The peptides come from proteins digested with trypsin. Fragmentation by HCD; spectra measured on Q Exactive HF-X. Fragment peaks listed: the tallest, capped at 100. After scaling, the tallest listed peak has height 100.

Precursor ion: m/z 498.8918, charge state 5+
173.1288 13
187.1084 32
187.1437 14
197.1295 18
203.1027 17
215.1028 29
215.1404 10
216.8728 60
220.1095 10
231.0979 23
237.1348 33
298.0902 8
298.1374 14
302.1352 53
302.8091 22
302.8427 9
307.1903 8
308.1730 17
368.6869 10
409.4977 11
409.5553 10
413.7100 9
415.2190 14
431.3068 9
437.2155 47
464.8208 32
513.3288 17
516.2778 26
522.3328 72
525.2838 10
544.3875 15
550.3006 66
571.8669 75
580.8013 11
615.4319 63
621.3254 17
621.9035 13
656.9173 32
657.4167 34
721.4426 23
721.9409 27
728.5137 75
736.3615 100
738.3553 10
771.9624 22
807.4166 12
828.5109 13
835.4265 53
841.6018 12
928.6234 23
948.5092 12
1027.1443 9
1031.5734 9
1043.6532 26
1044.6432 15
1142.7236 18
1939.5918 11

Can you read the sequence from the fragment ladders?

Charge 5+ and m/z 498.8918 put the neutral mass of the precursor at 2489.423 Da.

y series, C-terminal residue first, counted from water plus a proton (19.018):
y(n) 431.3068: +412.2890 = a stretch of undetermined residues
y(n) 544.3875: +113.0807 = L/I
y(n) 615.4319: +71.0444 = A
y(n) 728.5137: +113.0818 = L/I
y(n) 841.6018: +113.0881 = L/I
y(n) 928.6234: +87.0216 = S
y(n) 1043.6532: +115.0298 = D
y(n) 1142.7236: +99.0704 = V
From the final y ion to the full peptide (MH+): 1347.71 = a stretch of undetermined residues

Starting from a proton (1.007), the b series reads from the N-terminus:
b2 237.1348: +236.1275 = possibly H + V (order not shown)
b3 308.1730: +71.0382 = A
b4 437.2155: +129.0425 = E
b5 550.3006: +113.0851 = L/I
b6 621.3254: +71.0248 = A
b7 736.3615: +115.0361 = D
b8 835.4265: +99.0650 = V
b9 948.5092: +113.0827 = L/I

Between the cleavages of b 948.5092 and y 1142.7236, by the precursor mass: 400.20 = a stretch of undetermined residues

Together the steps give <gap 236.1275>AELADVL<gap 400.20>VDSLLAL<gap 412.2890>, with each open stretch written as its mass. Any L could be I.

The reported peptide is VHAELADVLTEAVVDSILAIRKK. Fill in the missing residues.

- VH: calculated 236.127, observed 236.1275
- TEAV: calculated 400.196, observed 400.20
- RKK: calculated 412.291, observed 412.2890
The whole peptide comes to 2489.422 Da, against 2489.423 measured.

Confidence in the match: 99%
Ions assigned:
736.3615 b7
571.8669 y10++
728.5137 y6
522.3328 y9++
550.3006 b5
615.4319 y5
302.1352 internal-TEA
835.4265 b8
437.2155 b4
657.4167 y12++ M+1
237.1348 b2
187.1084 internal-DV-CO
656.9173 y12++
464.8208 y8++
215.1028 internal-DV
721.9409 y13++ M+1
1043.6532 y9
516.2778 b10-H2O++
928.6234 y8
721.4426 y13++
231.0979 internal-TE
771.9624 y14++
197.1295 internal-LT-H2O
1142.7236 y10
308.1730 b3
513.3288 y9-H2O++
621.3254 b6
203.1027 internal-TE-CO
544.3875 y4
187.1437 internal-LT-CO
415.2190 internal-LTEA
828.5109 y15++
948.5092 b9
841.6018 y7
580.8013 b11-H2O++
525.2838 b10++
368.6869 b7++
215.1404 internal-LT
431.3068 y3